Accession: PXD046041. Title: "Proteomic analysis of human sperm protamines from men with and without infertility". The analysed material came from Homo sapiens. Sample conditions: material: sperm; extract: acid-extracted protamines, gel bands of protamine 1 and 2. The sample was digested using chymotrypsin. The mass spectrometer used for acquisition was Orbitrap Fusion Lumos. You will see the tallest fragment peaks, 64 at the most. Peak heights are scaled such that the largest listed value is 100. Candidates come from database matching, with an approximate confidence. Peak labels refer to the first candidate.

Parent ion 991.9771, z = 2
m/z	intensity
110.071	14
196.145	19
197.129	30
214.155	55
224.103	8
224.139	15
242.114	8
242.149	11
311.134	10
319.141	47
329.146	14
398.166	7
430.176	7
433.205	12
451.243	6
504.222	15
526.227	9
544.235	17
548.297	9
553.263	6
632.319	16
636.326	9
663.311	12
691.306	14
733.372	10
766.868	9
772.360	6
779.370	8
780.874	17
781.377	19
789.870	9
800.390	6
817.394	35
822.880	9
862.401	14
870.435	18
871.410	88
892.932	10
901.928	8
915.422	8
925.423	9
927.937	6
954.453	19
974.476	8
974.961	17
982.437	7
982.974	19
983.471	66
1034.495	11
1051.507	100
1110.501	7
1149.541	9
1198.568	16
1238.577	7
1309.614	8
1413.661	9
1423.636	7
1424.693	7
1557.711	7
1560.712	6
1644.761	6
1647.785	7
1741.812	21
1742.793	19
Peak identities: imm. H at 110.071; a2 at 214.155; int(PSG-H2O) at 224.103; b2-H2O at 224.139; int(PSG) at 242.114; b2 at 242.149; y2 at 319.141; int(PSGS) at 329.146; y3-NH3 at 430.176; int(HGQK) at 451.243; y4 at 504.222; int(PSGSSQ) at 544.235; int(PHGQK) at 548.297; b6-NH3 at 553.263; y5 at 632.319; y14(2+) at 779.370; y7 at 817.394; y15(2+) at 822.880; y16-H2O(2+) at 862.401; y16(2+) at 871.410; b17-NH3(2+) at 892.932; b9-NH3 at 915.422; y17(2+) at 927.937; y8 at 954.453; precursor-H2O(2+) at 982.974; precursor-NH3(2+) at 983.471; y9-NH3 at 1034.495; y9 at 1051.507; b11-NH3 at 1149.541; y10 at 1198.568; y11-NH3 at 1309.614; y12 at 1413.661; y14 at 1557.711; y15 at 1644.761; b16-NH3 at 1647.785; y16 at 1741.812
Best hit: QLPSGSSQFPHGQKGQHY (near certain)
Modified residues: none; Elemental formula: C87H127N27O27; Monoisotopic mass: 1981.9395 Da; Precursor mass error: +0.1 ppm; Protein: Semenogelin-2 (SEMG2, Q02383); Species: Homo sapiens; Measured neutral mass: 1981.940 Da; Order not shown by the fragments: G5-S6, S7-Q8, G12-Q13, G15-Q16, H17-Y18